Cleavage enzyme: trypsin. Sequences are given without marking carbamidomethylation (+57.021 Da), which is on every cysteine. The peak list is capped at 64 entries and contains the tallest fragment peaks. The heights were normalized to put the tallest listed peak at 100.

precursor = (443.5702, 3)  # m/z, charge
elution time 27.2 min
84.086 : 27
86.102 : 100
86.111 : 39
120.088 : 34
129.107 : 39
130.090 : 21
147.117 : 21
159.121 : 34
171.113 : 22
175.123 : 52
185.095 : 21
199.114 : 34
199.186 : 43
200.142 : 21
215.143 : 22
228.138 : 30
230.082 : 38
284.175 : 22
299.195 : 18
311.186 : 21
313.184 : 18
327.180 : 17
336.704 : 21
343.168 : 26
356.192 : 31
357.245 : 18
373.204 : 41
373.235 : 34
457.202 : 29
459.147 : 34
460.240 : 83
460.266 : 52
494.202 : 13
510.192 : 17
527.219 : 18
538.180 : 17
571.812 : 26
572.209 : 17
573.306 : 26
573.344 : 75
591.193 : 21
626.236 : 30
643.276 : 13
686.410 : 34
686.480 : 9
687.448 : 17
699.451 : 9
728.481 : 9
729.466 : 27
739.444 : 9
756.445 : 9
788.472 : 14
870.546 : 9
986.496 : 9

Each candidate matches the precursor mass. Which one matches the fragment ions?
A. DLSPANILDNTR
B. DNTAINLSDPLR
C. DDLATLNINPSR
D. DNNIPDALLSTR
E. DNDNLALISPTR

E

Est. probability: 99%
Peak annotations:
175.123  y1
230.082  b2
343.168  int DNL
356.192  y3-NH3
373.235  y3
457.202  int NDNL
459.147  b4
460.240  y4
572.209  b5
573.344  y5
626.236  b6-NH3
643.276  b6
686.410  y6
739.444  y7-H2O
870.546  y8